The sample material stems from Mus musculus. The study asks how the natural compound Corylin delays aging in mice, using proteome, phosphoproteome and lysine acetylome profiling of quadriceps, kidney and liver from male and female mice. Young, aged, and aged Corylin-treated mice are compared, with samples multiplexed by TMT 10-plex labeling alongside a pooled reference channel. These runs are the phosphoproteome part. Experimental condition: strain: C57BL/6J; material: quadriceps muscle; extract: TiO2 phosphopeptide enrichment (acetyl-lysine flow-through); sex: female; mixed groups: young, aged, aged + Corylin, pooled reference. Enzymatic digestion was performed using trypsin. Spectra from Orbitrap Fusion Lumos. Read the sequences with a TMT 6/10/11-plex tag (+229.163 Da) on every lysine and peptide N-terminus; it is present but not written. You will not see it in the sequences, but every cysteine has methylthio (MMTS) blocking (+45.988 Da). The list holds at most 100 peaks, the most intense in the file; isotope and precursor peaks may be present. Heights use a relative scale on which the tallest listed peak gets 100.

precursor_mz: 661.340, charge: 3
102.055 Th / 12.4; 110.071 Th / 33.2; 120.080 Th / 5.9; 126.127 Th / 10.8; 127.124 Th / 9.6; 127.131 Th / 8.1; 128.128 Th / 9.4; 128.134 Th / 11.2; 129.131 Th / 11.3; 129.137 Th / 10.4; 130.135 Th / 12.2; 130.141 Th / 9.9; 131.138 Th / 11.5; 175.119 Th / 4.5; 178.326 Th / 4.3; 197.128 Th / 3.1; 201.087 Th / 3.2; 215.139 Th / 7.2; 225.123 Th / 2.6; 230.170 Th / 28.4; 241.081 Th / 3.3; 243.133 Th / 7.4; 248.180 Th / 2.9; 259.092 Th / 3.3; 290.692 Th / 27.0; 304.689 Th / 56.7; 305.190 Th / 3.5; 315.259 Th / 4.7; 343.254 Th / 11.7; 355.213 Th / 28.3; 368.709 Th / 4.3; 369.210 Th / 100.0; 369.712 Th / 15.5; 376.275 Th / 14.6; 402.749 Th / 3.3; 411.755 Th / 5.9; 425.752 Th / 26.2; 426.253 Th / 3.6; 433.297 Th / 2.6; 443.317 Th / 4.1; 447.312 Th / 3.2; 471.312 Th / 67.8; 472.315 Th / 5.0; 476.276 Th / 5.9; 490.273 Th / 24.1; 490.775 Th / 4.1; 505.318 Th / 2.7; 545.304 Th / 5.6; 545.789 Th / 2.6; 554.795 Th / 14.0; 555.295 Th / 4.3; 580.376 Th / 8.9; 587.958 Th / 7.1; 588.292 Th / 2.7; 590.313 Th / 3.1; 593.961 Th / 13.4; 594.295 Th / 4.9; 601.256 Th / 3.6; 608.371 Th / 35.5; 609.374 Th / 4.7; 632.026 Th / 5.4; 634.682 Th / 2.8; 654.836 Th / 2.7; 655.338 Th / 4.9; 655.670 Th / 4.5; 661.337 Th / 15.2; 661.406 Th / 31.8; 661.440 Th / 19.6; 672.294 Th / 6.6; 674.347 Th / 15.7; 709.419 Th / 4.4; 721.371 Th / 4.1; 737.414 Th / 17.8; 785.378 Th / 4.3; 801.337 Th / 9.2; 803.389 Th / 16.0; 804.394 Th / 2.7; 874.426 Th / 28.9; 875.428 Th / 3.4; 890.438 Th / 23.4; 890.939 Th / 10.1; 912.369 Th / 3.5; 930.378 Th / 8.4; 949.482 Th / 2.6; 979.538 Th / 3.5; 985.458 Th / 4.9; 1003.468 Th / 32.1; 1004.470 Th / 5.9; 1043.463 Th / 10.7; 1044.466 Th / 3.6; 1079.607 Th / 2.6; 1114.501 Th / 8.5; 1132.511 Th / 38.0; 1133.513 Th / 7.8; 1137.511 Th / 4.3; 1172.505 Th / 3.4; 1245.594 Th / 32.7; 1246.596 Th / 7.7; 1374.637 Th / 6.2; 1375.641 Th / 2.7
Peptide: IQHELEEAEERADIA
ID confidence: about even, 50%
Competing matches: LQHELEEAEERADIA (about even, 50%)
Neutral mass: 1980.998 Da
What each peak is, taking the likeliest candidate: y5 = 545.304, y6 = 674.347, y7 = 803.389, y8 = 874.426, y9 = 1003.468, y10 = 1132.511, y11 = 1245.594, y12 = 1374.637, b1 = 343.254, b2 = 471.312, b3 = 608.371, b3^2 = 304.689, b4 = 737.414, b4^2 = 369.210, b5^2 = 425.752, b6 = 979.538, b6^2 = 490.273, b7^2 = 554.795, b8^2 = 590.313, b9^2 = 654.836, b13^2 = 890.438, y7-H2O = 785.378, y9-H2O = 985.458, y10-H2O = 1114.501, b7-H2O^2 = 545.789, a1 = 315.259, a2 = 443.317, a3 = 580.376, a4 = 709.419, precursor-H2O^3 = 655.338, precursor^3 = 661.337, int(EA) = 201.087, int(EL-CO) = 215.139, int(EL-H2O) = 225.123, int(EE-H2O) = 241.081, int(EL) = 243.133, int(EE) = 259.092, imm E = 102.055, imm H = 110.071, intact tag = 230.170, reporter ion = 126.127, reporter ion = 127.124, reporter ion = 127.131, reporter ion = 128.128, reporter ion = 128.134, reporter ion = 129.131, reporter ion = 129.137, reporter ion = 130.135, reporter ion = 130.141, reporter ion = 131.138, b3^2+i = 305.190, b4^2+i = 369.712, b5^2+i = 426.253, b2+i = 472.315, b6^2+i = 490.775, b7^2+i = 555.295, b3+i = 609.374, precursor-H2O^3+i = 655.670, y7+i = 804.394, y8+i = 875.428, b13^2+i = 890.939, y9+i = 1004.470, y10+i = 1133.513, y11+i = 1246.596, y12+i = 1375.641